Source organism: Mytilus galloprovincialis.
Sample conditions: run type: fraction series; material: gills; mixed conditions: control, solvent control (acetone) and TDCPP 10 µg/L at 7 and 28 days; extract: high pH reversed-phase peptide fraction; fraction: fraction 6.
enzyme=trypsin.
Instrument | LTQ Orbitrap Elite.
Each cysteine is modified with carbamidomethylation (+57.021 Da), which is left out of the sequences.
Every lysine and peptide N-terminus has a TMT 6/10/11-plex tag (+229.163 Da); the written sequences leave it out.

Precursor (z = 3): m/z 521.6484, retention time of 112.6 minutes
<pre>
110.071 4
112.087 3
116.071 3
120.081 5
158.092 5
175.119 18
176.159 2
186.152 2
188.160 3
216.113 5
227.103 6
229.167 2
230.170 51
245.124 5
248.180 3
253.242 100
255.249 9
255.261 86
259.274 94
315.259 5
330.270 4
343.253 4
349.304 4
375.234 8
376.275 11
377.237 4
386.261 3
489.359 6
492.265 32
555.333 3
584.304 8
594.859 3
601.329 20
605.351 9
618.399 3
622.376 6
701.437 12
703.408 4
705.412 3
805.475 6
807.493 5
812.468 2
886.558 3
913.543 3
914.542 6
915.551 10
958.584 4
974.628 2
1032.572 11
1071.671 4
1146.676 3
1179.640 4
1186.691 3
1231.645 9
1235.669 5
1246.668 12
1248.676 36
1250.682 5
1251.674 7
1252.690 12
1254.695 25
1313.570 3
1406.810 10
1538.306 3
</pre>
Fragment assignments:
R-NH3 immonium 112.087
F immonium 120.081
y1-NH3 158.092
y1 175.119
tag ion 230.170
y2-NH3 245.124
y3 375.234
b1 377.237
b2 492.265
y5-NH3 584.304
b6++ 594.859
y5 601.329
b3 605.351
y6 958.584
y7 1071.671
y8 1186.691
Best candidate: FDIKPEISR
Estimated confidence: firm
Molecular formula: C66[13C]8H121N15[15N]2O19
Calculated monoisotopic mass: 1561.9234 Da
Cleavages seen: 6 of 8
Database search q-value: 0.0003
Protein match: EF-hand domain-containing protein (MGAL_10B044847, A0A8B6BEK1)
Measured neutral mass: 1561.923 Da
Residues the ladder does not order: P5-E6, I7-S8